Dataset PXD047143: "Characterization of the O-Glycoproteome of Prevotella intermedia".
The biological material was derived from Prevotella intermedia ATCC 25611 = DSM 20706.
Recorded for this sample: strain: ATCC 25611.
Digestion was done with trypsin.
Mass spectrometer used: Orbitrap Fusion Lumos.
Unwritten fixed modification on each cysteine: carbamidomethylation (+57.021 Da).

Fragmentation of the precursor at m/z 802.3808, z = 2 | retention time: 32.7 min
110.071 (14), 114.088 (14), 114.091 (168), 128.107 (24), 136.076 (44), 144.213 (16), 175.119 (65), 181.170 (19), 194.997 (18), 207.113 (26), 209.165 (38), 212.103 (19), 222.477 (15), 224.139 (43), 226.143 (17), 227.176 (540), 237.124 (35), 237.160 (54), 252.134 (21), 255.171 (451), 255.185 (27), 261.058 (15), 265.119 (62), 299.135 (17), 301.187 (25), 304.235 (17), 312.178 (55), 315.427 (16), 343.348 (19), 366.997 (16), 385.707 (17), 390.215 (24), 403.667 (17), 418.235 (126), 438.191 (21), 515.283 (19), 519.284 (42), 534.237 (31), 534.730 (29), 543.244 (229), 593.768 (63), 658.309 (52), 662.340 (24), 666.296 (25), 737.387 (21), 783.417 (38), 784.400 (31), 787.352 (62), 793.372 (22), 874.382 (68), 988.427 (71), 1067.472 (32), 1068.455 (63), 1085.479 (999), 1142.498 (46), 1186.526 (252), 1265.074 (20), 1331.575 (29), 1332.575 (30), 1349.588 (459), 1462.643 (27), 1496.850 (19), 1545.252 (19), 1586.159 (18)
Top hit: (+42.01)-VIYTPNSECSVHR [75%]
Neutral mass: 1602.747 Da
Ion assignments: 1085.479 [y9], 227.176 [a2], 1349.588 [y11], 255.171 [b2], 1186.526 [y10], 543.244 [y9^2+], 114.091 [a1], 418.235 [b3], 988.427 [y8], 874.382 [y7], 175.119 [y1], 1068.455 [y9-NH3], 593.768 [y10^2+], 787.352 [y6], 265.119 [int. YT], 312.178 [y2], 237.160 [b2-H2O], 658.309 [y5], 136.076 [imm(Y)], 519.284 [b4], 237.124 [int. YT-CO], 1067.472 [y9-H2O], 534.237 [y9-H2O^2+], 1332.575 [y11-NH3], 1331.575 [y11-H2O], 534.730 [y9-NH3^2+], 666.296 [y11-H2O^2+], 793.372 [parent-H2O^2+], 212.103 [int. PN], 299.135 [int. PNS], 110.071 [imm(H)]